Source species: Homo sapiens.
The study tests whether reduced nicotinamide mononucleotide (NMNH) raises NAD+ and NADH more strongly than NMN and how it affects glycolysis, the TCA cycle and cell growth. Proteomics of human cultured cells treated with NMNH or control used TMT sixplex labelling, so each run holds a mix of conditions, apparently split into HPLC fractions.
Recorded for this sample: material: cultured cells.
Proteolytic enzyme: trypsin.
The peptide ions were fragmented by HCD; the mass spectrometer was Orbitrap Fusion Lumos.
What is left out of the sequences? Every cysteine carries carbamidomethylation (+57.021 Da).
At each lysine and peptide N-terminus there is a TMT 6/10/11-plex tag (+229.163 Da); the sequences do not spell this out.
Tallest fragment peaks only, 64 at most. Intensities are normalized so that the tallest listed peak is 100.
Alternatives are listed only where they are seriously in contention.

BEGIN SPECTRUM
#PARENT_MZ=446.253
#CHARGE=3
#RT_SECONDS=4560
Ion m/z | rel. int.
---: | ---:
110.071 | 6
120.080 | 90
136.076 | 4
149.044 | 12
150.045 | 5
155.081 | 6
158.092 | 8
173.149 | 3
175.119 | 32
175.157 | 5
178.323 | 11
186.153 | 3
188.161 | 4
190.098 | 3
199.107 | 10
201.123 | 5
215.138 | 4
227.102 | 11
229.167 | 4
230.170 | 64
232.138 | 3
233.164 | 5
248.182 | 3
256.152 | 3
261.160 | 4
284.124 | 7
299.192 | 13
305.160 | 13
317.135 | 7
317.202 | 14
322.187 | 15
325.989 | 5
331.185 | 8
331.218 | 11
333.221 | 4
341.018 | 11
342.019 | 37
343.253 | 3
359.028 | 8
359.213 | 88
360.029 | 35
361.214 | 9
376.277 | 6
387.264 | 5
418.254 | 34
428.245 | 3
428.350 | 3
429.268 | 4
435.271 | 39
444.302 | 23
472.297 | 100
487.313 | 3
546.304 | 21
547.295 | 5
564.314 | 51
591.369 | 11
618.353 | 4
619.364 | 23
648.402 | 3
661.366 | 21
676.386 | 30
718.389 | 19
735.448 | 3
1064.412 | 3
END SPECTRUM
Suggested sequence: ELFGPELFR (confidence 99%)
Calculated monoisotopic mass: 1335.7390 Da | Matched intensity: 70% | Organism: Homo sapiens | Order taken from the database: none
Ion assignments:
y1 +R: 175.119
y2 +F: 322.187
y3 +L: 435.271
y4 +E: 564.314
y5 +P: 661.366
y5^2: 331.185
y6 +G: 718.389
b1 +E: 359.213
b2 +L: 472.297
b3 +F: 619.364
b4 +G: 676.386
y1-NH3: 158.092
y2-NH3: 305.160
y4-H2O: 546.304
a1: 331.218
a2: 444.302
a3: 591.369
internal GP: 155.081
internal PE-CO: 199.107
internal PE: 227.102
internal LF-CO: 233.164
internal LF: 261.160
internal GPE: 284.124
imm. F: 120.080
tag ion: 230.170